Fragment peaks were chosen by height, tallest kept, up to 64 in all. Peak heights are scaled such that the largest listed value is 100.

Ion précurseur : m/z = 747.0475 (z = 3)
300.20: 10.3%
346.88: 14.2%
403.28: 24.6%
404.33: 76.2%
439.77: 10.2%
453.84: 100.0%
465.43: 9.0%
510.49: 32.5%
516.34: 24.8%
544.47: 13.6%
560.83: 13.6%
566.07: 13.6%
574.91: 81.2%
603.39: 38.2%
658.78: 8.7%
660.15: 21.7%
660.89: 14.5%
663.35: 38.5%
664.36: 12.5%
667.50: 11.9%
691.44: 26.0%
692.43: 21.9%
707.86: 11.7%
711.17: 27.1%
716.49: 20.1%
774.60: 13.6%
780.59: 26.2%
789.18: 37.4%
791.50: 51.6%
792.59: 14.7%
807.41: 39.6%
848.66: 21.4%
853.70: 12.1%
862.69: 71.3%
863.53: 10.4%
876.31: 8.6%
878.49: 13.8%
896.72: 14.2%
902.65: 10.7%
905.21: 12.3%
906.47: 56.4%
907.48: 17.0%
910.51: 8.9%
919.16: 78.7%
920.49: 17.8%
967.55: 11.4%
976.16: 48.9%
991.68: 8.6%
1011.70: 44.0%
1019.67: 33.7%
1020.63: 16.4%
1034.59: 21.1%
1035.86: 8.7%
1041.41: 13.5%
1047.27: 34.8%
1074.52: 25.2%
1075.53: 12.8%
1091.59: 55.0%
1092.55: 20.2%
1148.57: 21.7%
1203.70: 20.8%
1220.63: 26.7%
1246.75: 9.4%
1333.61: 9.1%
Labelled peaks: none made
Likeliest peptide: no reliable match
Observed mass: 2238.121 Da

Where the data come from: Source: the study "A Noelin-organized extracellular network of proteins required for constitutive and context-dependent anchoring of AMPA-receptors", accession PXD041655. The study's record names Mus musculus and Rattus norvegicus. The sample: method: Orbitrap Elite, nanoLC-MS/MS, CID top-10, positive; genotype: wild type; treatment: affinity purification with anti-GluA1-4 antibody mix. The proteins had been digested by trypsin. The peptide ions were fragmented by CID. Fragment tolerance: 0.5 m/z.